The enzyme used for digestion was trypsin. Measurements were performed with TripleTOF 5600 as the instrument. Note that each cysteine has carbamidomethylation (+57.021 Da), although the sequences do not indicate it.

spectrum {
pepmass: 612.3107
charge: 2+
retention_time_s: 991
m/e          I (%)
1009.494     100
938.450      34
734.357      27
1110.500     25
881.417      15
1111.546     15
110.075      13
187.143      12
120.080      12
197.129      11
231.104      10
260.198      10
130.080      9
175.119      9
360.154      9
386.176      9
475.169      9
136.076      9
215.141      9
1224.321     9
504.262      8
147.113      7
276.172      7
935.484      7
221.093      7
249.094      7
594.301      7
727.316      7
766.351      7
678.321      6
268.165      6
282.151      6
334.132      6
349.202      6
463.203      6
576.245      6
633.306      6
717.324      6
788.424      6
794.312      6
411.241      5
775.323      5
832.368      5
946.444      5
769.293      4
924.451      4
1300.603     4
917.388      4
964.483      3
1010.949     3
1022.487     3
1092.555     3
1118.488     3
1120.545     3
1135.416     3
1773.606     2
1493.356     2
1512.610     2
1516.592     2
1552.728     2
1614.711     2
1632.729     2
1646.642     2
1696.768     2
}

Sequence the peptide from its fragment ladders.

Precursor: m/z 612.3107; charge: 2+; neutral mass: 1222.607 Da.

Take water plus a proton (19.018) as the start and read the y series from the C-terminus:
y1 147.113: +128.095 = K
y2 260.198: +113.085 = L/I
y4 504.262: +244.064 = a gap consistent with D + E
y5 633.306: +129.044 = E
y6 734.357: +101.051 = T
y7 881.417: +147.060 = F
y8 938.450: +57.033 = G
y9 1009.494: +71.044 = A
Final y -> MH+: 214.12 = a gap consistent with L/I + T

Putting the steps together: {214.12}AGFTE{244.064}LK. This is not a full sequence. Leu and Ile weigh the same, so both are written L.

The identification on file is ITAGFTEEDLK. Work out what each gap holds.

- IT: calculated 214.132, observed 214.12
- ED: calculated 244.070, observed 244.064
Whole peptide: calculated 1222.608 Da, measured 1222.607.

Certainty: very high
Assignments: y1 +K = 147.113, y2 +L = 260.198, y4 +ED = 504.262, y5 +E = 633.306, y6 +T = 734.357, y7 +F = 881.417, y8 +G = 938.450, y9 +A = 1009.494, b2 +IT = 215.141, y6-NH3 = 717.324, b2-H2O = 197.129, b3-H2O = 268.165, a2 = 187.143, internal-TEED = 475.169, immonium F = 120.080